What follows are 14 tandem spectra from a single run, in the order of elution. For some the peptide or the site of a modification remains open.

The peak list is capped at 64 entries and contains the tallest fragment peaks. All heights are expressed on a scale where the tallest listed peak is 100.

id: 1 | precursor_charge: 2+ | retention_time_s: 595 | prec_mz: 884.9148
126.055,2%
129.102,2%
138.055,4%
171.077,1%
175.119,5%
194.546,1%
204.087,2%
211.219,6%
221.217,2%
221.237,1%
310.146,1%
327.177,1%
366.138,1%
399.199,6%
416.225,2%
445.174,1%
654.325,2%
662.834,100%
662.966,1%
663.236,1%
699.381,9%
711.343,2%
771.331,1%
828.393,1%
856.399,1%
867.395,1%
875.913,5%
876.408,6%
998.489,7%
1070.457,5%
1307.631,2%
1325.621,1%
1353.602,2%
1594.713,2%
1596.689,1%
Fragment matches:
ion	m/z
y1	175.12
y4	416.23
y7	699.38
y10	998.49
y13++	662.83
y17++	856.40
b5	445.17
b8	771.33
b11	1070.46
b14	1353.60
b17	1594.71
y4-NH3	399.20
y13-NH3	1307.63
y13-NH3++	654.33
y14-H2O++	711.34
prec-H2O++	875.91
prec-NH3++	876.41
internal-P(ox)G	171.08
internal-P(ox)GR	327.18
Candidates, best first:
#1 GSQGDP(ox)GRP(ox)GEP(ox)GLP(ox)GAR: tentative

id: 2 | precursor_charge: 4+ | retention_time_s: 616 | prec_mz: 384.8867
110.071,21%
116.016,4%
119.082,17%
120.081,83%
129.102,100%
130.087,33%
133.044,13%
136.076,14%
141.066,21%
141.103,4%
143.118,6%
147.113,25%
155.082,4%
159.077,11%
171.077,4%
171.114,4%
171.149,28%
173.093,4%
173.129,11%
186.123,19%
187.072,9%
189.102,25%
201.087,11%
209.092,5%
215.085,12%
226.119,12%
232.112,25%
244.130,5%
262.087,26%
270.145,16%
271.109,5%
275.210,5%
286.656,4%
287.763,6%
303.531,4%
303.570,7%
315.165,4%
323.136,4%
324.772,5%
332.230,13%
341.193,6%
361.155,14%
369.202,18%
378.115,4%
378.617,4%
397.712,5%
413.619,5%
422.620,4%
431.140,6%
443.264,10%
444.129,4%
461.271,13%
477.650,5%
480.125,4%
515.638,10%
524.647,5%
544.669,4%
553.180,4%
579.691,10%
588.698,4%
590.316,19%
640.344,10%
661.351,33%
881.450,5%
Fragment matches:
ion	m/z
y1	147.11
y7++	431.14
y9++	553.18
y10++	588.70
b2	262.09
b3	361.16
y1-H2O	129.10
y1-NH3	130.09
y2-H2O	244.13
y6-H2O++	378.62
y9-NH3++	544.67
y10-H2O++	579.69
imm C(cam)	133.04
Candidates, best first:
#1 TC(cam)VADESAENC(cam)DK with a calcium ion in place of two protons (+37.947 Da) (unlocalised): tentative

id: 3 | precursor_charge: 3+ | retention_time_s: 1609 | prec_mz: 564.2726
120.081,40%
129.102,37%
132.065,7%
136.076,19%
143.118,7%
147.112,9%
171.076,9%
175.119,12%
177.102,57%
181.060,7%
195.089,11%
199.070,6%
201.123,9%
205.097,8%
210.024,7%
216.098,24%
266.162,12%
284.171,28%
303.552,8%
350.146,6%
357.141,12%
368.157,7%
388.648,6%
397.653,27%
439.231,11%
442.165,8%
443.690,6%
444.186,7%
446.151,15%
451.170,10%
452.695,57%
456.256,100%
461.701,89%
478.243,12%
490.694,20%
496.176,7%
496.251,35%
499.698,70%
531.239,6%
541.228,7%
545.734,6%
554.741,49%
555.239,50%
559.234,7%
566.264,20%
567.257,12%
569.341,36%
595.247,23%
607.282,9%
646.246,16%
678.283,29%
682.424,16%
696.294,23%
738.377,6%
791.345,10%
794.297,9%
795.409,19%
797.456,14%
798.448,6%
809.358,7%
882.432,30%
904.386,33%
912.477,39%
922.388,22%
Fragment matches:
ion	m/z
y1	147.11
y2	284.17
y4	496.25
y6	738.38
y7	795.41
y8	882.43
b2	195.09
b5	496.18
b6	595.25
b7	696.29
y1-H2O	129.10
y2-H2O	266.16
y4-H2O	478.24
y5-H2O	607.28
b7-H2O	678.28
Candidates, best first:
#1 GHEDGVTISGLEPDHK: confident
Mods: none | Share of listed intensity explained: 22% | Source protein: Tenascin-X (TNXB, P22105)

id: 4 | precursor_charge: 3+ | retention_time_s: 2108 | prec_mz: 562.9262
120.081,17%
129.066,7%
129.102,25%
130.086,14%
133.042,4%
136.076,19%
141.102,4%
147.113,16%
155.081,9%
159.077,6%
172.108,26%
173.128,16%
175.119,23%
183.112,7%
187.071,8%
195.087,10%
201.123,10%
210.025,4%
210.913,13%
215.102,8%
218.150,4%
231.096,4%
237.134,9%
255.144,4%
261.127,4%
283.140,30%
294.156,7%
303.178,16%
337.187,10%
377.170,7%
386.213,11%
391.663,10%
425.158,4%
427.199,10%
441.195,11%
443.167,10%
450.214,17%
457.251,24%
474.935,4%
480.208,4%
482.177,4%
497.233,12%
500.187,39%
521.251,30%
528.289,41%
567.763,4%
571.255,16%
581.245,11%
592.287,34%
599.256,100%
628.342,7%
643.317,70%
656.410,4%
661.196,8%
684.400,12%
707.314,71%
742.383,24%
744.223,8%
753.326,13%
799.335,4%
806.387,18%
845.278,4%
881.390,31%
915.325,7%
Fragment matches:
ion	m/z
y1	175.12
y3	303.18
y4	450.21
y5	521.25
y5++	261.13
y6	592.29
y7	707.31
y8	806.39
b3	443.17
b4	500.19
b5	599.26
b7	753.33
b7++	377.17
b8	881.39
b8++	441.20
y4-CH4SO	386.21
y5-CH4SO	457.25
y6-CH4SO	528.29
y7-CH4SO	643.32
y8-CH4SO	742.38
b3-H2O	425.16
b4-H2O	482.18
b5-H2O	581.25
internal-AG	129.07
internal-PG	155.08
internal-DA-CO	159.08
internal-DA	187.07
internal-HG	195.09
internal-VD	215.10
internal-PGQ	283.14
internal-HGV	294.16
internal-PGQVD	497.23
Candidates, best first:
#1 DW(kyn)HGVPGQVDAAM(ox)AGR: fairly confident
Mods: oxidation to kynurenine on W2 and oxidation on M13 | Share of listed intensity explained: 70% | Source protein: Vitronectin (VTN, P04004)

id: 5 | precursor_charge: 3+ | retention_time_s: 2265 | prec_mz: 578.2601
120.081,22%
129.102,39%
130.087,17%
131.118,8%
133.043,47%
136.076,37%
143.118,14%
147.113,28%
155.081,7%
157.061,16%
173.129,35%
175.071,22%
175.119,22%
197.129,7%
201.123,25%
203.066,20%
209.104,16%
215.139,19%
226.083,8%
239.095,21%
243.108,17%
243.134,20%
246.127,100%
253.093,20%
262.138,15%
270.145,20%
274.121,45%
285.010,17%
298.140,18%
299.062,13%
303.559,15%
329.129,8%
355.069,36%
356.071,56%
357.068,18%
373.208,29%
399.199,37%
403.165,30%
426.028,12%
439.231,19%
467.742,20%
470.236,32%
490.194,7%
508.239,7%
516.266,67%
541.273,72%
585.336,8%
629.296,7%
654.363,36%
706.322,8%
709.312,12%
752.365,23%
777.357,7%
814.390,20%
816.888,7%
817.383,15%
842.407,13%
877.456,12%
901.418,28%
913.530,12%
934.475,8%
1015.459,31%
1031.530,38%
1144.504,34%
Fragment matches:
ion	m/z
y1	147.11
y2	262.14
y3	399.20
y4	470.24
y5	541.27
y6	654.36
y7	814.39
y8	901.42
y9	1015.46
y9++	508.24
y10	1144.50
y11++	629.30
y12++	709.31
b2	203.07
y1-H2O	129.10
y1-NH3	130.09
b3-H2O	298.14
a2	175.07
internal-C(cam)IE	403.17
imm C(cam)	133.04
Candidates, best first:
#1 N(deam)SLC(cam)IENSC(cam)IAAHDK: confident
Mods: deamidation on N1, carbamidomethylation on C4 and carbamidomethylation on C9 | Share of listed intensity explained: 37% | Source protein: Transforming growth factor-beta-induced protein ig-h3 (TGFBI, Q15582)

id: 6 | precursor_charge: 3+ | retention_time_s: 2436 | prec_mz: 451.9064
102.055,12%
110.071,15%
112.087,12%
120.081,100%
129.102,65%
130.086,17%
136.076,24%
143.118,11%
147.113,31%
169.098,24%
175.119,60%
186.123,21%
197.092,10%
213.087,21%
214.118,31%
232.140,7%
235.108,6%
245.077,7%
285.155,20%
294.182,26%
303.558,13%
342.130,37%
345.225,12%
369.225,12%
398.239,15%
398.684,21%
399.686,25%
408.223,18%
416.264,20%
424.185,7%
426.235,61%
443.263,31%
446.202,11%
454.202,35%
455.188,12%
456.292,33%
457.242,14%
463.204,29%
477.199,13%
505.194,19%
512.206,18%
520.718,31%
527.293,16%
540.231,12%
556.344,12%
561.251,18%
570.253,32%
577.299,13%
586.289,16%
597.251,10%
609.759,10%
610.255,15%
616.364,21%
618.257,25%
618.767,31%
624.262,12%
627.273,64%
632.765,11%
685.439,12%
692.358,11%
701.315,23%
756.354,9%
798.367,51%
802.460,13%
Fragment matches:
ion	m/z
y1	147.11
y2	294.18
y3	457.24
y4	586.29
y5	701.32
y6	798.37
y6++	399.69
b4	443.26
b5	556.34
y1-H2O	129.10
y1-NH3	130.09
b4-NH3	426.24
internal-PDE	342.13
internal-PDEY	505.19
imm E	102.06
imm F	120.08
imm Y	136.08
Candidates, best first:
#1 KISNIPDEYFK: confident
Mods: none | Share of listed intensity explained: 39% | Source protein: Lumican (LUM, P51884)

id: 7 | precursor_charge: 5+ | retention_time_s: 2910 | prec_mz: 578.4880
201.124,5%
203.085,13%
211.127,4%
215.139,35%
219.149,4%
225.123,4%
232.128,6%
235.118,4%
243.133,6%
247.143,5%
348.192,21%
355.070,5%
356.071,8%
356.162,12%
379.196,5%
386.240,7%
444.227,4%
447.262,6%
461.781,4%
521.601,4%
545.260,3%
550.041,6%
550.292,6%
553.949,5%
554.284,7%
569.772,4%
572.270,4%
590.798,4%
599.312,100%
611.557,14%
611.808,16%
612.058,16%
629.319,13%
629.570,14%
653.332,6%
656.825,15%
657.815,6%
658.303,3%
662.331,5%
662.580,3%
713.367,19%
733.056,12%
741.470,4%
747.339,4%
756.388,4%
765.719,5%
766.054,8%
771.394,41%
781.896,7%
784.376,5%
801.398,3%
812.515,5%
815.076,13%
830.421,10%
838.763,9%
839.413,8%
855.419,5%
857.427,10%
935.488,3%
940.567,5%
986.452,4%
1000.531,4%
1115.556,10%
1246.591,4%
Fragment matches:
ion	m/z
y7	857.43
y10++	599.31
y11++	656.83
y12++	713.37
y13++	781.90
y13+++	521.60
y14++	830.42
y14+++	553.95
y16++	935.49
y19+++	733.06
y20+++	771.39
y21+++	815.08
y22+++	838.76
b2	243.13
y7-H2O	839.41
y10-NH3++	590.80
b2-H2O	225.12
b3-H2O	356.16
a2	215.14
internal-MA	203.09
internal-PH	235.12
y14+++ isotope	554.28
Candidates, best first:
#1 EIMAMN(deam)GNRPIPHIDPSRPMTPQQR with an M+1 precursor: leaning
#2 EIMAMNGN(deam)RPIPHIDPSRPMTPQQR with an M+1 precursor: doubtful
Source protein: Adipocyte enhancer-binding protein 1 (AEBP1, Q8IUX7)

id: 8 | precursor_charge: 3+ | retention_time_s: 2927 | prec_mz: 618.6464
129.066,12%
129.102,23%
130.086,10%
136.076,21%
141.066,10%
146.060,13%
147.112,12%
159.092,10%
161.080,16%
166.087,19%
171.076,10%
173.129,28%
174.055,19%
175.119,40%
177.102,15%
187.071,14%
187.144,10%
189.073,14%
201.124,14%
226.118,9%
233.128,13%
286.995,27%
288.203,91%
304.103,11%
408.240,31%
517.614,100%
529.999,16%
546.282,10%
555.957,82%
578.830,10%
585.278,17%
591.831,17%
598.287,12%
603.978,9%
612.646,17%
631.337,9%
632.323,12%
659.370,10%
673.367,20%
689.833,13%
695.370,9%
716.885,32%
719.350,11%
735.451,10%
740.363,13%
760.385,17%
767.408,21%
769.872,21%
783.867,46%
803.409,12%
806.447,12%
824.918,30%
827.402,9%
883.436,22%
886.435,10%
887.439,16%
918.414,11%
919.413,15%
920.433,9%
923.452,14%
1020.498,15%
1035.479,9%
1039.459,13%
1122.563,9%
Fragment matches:
ion	m/z
y1	175.12
y2	288.20
y4	546.28
y5	659.37
y6++	408.24
y12+++	517.61
y13+++	555.96
b2	187.07
y9-NH3++	591.83
y10-NH3++	673.37
y11-NH3++	716.89
y12-NH3++	767.41
y13-NH3++	824.92
imm Y	136.08
Candidates, best first:
#1 AN(deam)DTSYIRDRIEEIR with an M+2 precursor: tentative

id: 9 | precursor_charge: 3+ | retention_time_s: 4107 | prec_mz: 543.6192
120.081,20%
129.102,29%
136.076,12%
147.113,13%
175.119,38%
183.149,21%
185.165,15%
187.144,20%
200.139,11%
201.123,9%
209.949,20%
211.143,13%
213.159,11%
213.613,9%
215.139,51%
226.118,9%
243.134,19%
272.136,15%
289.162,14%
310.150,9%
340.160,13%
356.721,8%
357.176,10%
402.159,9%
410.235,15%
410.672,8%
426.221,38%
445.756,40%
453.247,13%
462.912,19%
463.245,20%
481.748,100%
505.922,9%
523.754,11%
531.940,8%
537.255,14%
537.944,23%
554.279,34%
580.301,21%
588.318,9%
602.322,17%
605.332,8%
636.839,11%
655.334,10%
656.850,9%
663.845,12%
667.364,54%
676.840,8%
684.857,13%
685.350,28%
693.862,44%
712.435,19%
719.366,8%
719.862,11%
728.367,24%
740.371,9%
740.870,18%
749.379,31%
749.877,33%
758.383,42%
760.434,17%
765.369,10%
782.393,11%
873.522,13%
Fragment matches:
ion	m/z
y1	175.12
y2	289.16
y3	426.22
y3++	213.61
y4	554.28
y5	667.36
y6++	410.67
y8++	523.75
y9++	580.30
y10++	636.84
y11++	693.86
y11+++	462.91
y12++	758.38
y12+++	505.92
b2	243.13
b3	357.18
y2-NH3	272.14
y4-NH3	537.26
y6-NH3++	402.16
y11-H2O++	684.86
y11-NH3++	685.35
y12-H2O++	749.38
y12-NH3++	749.88
a2	215.14
prec-NH3+++	537.94
y11+++ isotope	463.25
Candidates, best first:
#1 LENLLLLDLQHNR with a calcium ion in place of two protons (+37.947 Da) (unlocalised): fairly confident
Source protein: Prolargin (PRELP, P51888)

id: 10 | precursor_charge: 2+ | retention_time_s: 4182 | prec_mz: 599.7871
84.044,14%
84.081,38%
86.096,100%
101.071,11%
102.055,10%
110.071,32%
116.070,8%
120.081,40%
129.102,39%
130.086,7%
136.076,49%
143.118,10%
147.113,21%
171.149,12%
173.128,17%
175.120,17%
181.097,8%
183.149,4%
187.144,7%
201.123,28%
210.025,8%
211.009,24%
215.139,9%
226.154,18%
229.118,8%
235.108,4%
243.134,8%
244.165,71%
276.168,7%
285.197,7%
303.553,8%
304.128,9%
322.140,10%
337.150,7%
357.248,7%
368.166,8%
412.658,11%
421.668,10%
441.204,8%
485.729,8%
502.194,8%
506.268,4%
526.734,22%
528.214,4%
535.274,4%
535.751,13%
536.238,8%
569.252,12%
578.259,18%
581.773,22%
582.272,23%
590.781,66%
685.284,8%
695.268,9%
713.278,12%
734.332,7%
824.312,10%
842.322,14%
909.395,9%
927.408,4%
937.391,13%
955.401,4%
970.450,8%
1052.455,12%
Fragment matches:
ion	m/z
y1	147.11
y2	244.17
y3	357.25
y8	970.45
y8++	485.73
b2	229.12
b6	713.28
b7	842.32
b8	955.40
b9	1052.46
y1-H2O	129.10
y1-NH3	130.09
y2-H2O	226.15
y6-H2O	734.33
y6-NH3++	368.17
y7-H2O++	441.20
b6-H2O	695.27
b7-H2O	824.31
b8-H2O	937.39
a1	102.06
a2	201.12
a6	685.28
a8	927.41
prec-H2O++	590.78
internal-LE-CO	215.14
internal-LE	243.13
imm E-H2O	84.04
imm K-NH3	84.08
imm L/I	86.10
imm F	120.08
Candidates, best first:
#1 EVAFDLEIPK with a calcium ion in place of two protons (+37.947 Da); the site is not settled: fairly confident
Source protein: Inter-alpha-trypsin inhibitor heavy chain H1 (ITIH1, P19827)

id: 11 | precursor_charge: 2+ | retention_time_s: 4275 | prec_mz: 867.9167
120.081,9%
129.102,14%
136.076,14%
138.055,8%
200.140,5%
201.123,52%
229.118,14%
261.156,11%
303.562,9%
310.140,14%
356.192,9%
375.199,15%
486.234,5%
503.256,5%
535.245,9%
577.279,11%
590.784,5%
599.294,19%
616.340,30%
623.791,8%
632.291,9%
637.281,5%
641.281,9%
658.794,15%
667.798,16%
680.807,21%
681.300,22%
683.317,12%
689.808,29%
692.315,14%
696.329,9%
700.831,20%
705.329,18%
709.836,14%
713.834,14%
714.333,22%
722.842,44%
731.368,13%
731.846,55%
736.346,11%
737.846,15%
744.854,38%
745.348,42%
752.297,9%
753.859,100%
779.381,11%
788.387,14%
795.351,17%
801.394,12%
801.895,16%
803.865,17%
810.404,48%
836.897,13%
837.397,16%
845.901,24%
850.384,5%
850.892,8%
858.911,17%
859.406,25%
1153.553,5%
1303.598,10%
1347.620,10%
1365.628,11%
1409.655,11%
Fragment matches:
ion	m/z
y2	261.16
y3	375.20
y4	503.26
y5	616.34
y6	731.37
y12	1409.66
y12++	705.33
y13++	753.86
y14++	810.40
b2	229.12
y1-H2O	129.10
y4-NH3	486.23
y12-H2O++	696.33
y13-H2O++	744.85
y13-NH3++	745.35
y14-H2O++	801.39
y14-NH3++	801.90
a2	201.12
prec-H2O++	858.91
prec-NH3++	859.41
internal-LQN	356.19
Candidates, best first:
#1 DLPPDTTLLDLQNNK with a calcium ion in place of two protons (+37.947 Da); the site is not settled: fairly confident
Source protein: Decorin (DCN, P07585)

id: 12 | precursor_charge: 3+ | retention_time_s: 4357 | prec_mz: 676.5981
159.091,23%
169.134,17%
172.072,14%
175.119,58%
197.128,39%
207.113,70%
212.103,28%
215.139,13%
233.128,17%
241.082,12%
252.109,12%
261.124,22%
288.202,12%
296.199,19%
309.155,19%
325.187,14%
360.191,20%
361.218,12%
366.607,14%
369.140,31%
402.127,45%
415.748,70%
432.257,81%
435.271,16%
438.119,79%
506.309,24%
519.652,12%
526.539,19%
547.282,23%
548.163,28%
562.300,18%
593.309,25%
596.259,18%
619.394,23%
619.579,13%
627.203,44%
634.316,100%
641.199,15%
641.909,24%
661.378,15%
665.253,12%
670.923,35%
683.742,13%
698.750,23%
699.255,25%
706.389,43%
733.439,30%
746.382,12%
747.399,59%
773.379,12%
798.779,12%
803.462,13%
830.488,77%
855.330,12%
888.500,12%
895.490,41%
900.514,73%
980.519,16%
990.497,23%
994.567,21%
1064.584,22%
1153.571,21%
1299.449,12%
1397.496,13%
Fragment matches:
ion	m/z
y1	175.12
y3	361.22
y4	432.26
y5	547.28
y6	634.32
y7	747.40
y9	990.50
y10	1153.57
y14++	855.33
y15+++	619.58
b2	172.07
prec-NH3+++	670.92
imm W	159.09
Candidates, best first:
#1 NGFDQC(cam)DYGWLSDASVR and a calcium ion in place of two protons (+37.947 Da), position not fixed by the fragments: fairly confident
Source protein: Versican core protein (VCAN, P13611)

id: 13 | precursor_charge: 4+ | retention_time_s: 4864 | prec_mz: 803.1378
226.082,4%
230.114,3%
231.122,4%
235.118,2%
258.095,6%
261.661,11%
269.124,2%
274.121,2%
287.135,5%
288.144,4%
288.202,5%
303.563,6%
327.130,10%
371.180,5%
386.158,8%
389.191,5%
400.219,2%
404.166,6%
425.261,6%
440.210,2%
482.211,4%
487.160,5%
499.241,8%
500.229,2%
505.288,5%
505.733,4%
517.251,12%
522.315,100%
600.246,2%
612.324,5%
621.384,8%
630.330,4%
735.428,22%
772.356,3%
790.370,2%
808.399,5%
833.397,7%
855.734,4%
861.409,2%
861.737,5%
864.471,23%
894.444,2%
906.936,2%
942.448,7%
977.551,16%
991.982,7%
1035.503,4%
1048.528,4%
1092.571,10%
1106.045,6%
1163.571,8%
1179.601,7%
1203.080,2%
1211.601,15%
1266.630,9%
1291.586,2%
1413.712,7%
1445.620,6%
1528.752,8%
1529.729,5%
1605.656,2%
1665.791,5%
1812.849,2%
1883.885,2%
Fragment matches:
ion	m/z
y2	288.20
y3	425.26
y4	522.32
y4++	261.66
y5	621.38
y6	735.43
y7	864.47
y8	977.55
y9	1092.57
y10	1179.60
y11	1266.63
y12	1413.71
y13	1528.75
y14	1665.79
y14++	833.40
y15	1812.85
y15++	906.94
y16	1883.89
y16++	942.45
y17++	991.98
y18++	1048.53
y19++	1106.05
y21++	1211.60
y22++	1291.59
y22+++	861.41
y4-NH3	505.29
y21-NH3++	1203.08
internal-TQ	230.11
internal-PH	235.12
internal-GTQ-H2O	269.12
internal-IC(cam)	274.12
internal-GTQ	287.14
internal-PND	327.13
internal-GTQI	400.22
internal-PNDL	440.21
internal-C(cam)PND	487.16
y22+++ isotope	861.74
Candidates, best first:
#1 IN(deam)GTQIC(cam)PNDLVAFHDFSSDLENVPHLR: fairly confident
Mods: deamidation on N2 and carbamidomethylation on C7 | Share of listed intensity explained: 72% | Source protein: Prolargin (PRELP, P51888)

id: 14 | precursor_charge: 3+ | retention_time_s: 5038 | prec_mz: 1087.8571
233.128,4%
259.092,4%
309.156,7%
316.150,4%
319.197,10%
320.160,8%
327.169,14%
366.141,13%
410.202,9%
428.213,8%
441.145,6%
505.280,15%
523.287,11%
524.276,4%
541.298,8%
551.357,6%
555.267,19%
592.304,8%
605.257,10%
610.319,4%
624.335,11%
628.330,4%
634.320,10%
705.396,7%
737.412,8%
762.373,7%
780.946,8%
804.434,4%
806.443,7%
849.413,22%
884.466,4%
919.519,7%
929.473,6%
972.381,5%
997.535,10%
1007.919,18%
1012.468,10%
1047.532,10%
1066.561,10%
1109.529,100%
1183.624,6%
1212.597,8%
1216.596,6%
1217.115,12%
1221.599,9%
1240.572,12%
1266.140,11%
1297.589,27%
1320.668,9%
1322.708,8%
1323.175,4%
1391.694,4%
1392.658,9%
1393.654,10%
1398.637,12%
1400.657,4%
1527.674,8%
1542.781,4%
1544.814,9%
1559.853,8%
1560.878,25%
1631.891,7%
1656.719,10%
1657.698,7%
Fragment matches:
ion	m/z
y3	319.20
y4	505.28
y5	634.32
y6	762.37
y7	849.41
y8	1012.47
y9	1109.53
y9++	555.27
y10	1240.57
y11	1297.59
y12	1398.64
y13	1527.67
y14	1656.72
b6	628.33
y5-NH3++	309.16
b6-H2O	610.32
internal-EE	259.09
internal-PTQ	327.17
internal-PTQT	428.21
internal-PTQTI	541.30
internal-PYSQE	605.26
Candidates, best first:
#1 SLPTQTITIELWGYEETGMPYSQEWTAK with an M+2 precursor: fairly confident
Mods: none | Share of listed intensity explained: 48% | Source protein: Sushi domain-containing protein 2 (SUSD2, Q9UGT4)

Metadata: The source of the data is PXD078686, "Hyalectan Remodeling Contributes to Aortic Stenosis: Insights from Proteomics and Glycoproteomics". Sample origin: Homo sapiens. Experimental condition: material: aortic valve leaflet; extract: 4 M guanidine hydrochloride extract (core matrisome), deglycosylated. Proteins were proteolysed with trypsin. Peptides were fragmented with HCD and the spectra were recorded on Q Exactive HF.